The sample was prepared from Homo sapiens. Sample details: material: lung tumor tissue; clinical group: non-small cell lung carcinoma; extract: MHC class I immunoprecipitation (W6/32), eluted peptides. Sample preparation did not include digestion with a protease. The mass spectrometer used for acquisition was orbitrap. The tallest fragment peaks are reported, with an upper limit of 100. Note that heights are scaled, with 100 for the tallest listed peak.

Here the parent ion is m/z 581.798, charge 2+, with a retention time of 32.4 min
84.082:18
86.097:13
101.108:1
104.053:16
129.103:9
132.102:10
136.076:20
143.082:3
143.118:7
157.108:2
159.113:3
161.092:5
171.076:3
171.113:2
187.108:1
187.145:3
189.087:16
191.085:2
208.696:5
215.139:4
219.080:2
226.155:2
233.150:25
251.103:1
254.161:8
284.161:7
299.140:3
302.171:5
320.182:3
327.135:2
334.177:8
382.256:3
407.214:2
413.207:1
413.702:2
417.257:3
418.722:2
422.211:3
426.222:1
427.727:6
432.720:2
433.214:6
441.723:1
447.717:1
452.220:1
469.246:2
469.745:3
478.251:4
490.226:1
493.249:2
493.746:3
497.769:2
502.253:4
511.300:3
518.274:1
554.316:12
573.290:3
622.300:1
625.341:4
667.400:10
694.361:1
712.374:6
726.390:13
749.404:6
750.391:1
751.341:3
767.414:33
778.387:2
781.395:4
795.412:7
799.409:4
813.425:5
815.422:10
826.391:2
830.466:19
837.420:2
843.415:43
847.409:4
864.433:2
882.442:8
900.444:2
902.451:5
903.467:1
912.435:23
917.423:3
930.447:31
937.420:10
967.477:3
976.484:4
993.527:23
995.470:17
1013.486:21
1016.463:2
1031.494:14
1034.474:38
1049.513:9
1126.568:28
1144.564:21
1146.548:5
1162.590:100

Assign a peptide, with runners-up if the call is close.
1) RPKENSMSTL [confident, 99%]

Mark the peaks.
immonium K-NH3 84.08, immonium L/I 86.10, immonium K 101.11, immonium M 104.05, y1+ 132.10, y2-H2O+ 215.14, y2+ 233.15, b2+ 254.16, y3-H2O+ 302.17, y3+ 320.18, b3+ 382.26, b7-H2O++ 413.21, b7-NH3++ 413.70, b7++ 422.21, y4-H2O+ 433.21, b4+ 511.30, parent-NH3++ 573.29, b5+ 625.34, b6-H2O+ 694.36, b6+ 712.37, a7+ 815.42, b7-NH3+ 826.39, b7+ 843.42, a8+ 902.45, b8-H2O+ 912.44, b8+ 930.45, b9-H2O+ 1013.49, b9+ 1031.49, parent+ 1162.59
Likely interfering peptide: GLYYIHRNK (2+, m/z 582.32): b2+ 171.11, b3+ 334.18, y3+ 417.26, y4+ 554.32, y5+ 667.40, y6+ 830.47, y7+ 993.53